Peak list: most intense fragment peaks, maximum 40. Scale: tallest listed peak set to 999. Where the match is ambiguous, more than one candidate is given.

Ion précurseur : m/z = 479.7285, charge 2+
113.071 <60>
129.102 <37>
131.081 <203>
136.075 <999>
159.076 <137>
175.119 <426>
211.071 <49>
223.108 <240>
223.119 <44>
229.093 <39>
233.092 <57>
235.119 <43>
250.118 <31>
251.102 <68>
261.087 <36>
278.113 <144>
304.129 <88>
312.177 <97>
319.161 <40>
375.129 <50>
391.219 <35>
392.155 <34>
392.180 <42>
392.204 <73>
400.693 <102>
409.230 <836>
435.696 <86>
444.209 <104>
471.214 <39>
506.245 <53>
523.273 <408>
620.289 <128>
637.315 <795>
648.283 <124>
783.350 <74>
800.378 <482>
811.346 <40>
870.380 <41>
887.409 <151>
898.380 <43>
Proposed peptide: ASYNNPHR
Conf.: confident, 99%
PTMs: none
Molecular formula: C40H59N15O13
Calculated mass: 957.4417 Da
Error: +0.8 ppm
Share of listed intensity explained: 93%
Order taken from the database: none
Annotated peaks:
- a2, 131.081
- Y immonium, 136.075
- b2, 159.076
- y1, 175.119
- internal SY-CO, 223.108
- internal NN, 229.093
- internal SY-H2O, 233.092
- internal PH, 235.119
- internal YN-CO, 250.118
- internal SY, 251.102
- internal YN, 278.113
- b3-H2O, 304.129
- y2, 312.177
- y5^2, 319.161
- y3-H2O, 391.219
- internal YNN, 392.155
- y6-NH3^2, 392.180
- y3-NH3, 392.204
- y6^2, 400.693
- y3, 409.230
- y7-NH3^2, 435.696
- y7^2, 444.209
- precursor-NH3^2, 471.214
- y4-NH3, 506.245
- y4, 523.273
- y5-NH3, 620.289
- y5, 637.315
- y6-NH3, 783.350
- y6, 800.378
- y7-NH3, 870.380
- y7, 887.409

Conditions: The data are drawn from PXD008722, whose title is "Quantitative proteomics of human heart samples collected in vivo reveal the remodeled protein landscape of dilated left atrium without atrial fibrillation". The sample under study is from Homo sapiens. Conditions of this sample: material: right atrium biopsy; clinical group: mitral valve regurgitation; fraction: 10. Proteolysis: trypsin. The instrument in this experiment was Q Exactive; ions were fragmented by HCD.